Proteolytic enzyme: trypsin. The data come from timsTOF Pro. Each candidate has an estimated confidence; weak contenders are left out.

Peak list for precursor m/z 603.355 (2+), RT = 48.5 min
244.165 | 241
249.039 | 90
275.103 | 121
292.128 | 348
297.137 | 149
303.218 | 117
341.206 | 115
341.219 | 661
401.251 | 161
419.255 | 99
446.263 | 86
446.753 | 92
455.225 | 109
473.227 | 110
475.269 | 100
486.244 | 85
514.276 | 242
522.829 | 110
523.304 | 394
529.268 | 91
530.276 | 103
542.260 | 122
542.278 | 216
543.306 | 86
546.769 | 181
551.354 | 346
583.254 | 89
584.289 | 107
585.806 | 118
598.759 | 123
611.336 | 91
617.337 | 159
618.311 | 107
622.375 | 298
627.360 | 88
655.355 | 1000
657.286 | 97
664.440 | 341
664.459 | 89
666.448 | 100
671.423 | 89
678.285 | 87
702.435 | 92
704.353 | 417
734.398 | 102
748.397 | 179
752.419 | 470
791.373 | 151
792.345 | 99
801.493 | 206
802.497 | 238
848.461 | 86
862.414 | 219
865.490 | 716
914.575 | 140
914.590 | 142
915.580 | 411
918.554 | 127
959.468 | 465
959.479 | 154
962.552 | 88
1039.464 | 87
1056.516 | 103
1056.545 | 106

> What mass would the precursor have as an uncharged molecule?
Taking the proton mass 1.00728 off the m/z and then multiplying by 2 gives 1204.695 Da.

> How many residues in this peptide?
Residue count: 10.

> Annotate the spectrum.
y(2)+ +PK	244.165
y(3)+ +P	341.219
y(5)+ +PL	551.354
y(6)+ +L	664.440
y(7)+ +H	801.493
y(7)++	401.251
y(8)+ +I	914.575
b(2)+ +YQ	292.128
b(4)+ +IH	542.278
b(5)+ +L	655.355
b(6)+ +P	752.419
b(7)+ +L	865.490
b(8)+ +P	962.552
b(2)-NH3+	275.103
b(6)-H2O+	734.398
b(7)-NH3+	848.461
a(4)+	514.276
a(5)+	627.360

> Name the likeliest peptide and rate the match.
YQIHLPLPPK
Assignment confidence: very strong

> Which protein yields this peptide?
26S proteasome regulatory subunit 7 (EDS130_LOCUS1140, A0A813SAB4, Adineta ricciae), residues 149 to 158; number of other genes with the same peptide: 1.

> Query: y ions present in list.
y2, y3, y5, y6, y7 and y8.